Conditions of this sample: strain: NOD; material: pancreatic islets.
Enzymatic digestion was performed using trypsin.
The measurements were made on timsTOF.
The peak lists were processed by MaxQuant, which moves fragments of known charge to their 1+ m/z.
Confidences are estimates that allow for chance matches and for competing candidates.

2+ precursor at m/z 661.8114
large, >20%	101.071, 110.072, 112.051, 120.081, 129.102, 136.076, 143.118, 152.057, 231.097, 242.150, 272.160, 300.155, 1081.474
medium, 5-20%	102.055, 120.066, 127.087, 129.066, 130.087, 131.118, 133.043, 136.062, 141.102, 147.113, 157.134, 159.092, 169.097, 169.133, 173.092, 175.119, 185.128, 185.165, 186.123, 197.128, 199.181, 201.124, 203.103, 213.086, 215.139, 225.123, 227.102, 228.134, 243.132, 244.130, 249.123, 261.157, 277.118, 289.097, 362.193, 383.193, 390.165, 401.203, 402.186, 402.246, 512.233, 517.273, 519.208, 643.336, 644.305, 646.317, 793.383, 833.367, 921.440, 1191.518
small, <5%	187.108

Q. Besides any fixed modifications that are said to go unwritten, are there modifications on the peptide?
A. Yes. Modification entry: carbamidomethylation on C3.

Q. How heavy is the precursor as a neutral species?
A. 1321.608 Da [(m/z − 1.00728) × 2].

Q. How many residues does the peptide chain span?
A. Its length is 10 residues.

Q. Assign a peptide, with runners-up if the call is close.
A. IQC(+57.02)QFEDLNR
Estimated confidence: 0.99

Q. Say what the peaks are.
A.
| m/z | ion |
|---|---|
| 175.119 | y1 |
| 402.246 | y3 |
| 517.273 | y4 |
| 646.317 | y5 |
| 793.383 | y6 |
| 921.440 | y7 |
| 1081.474 | y8 |
| 242.150 | b2 |
| 1191.518 | y9-H2O |
| 225.123 | b2-NH3 |
| 512.233 | b4-H2O |
| 101.071 | Imm-Q |
| 102.055 | Imm-E |
| 120.081 | Imm-F |
| 133.043 | Imm-C(cam) |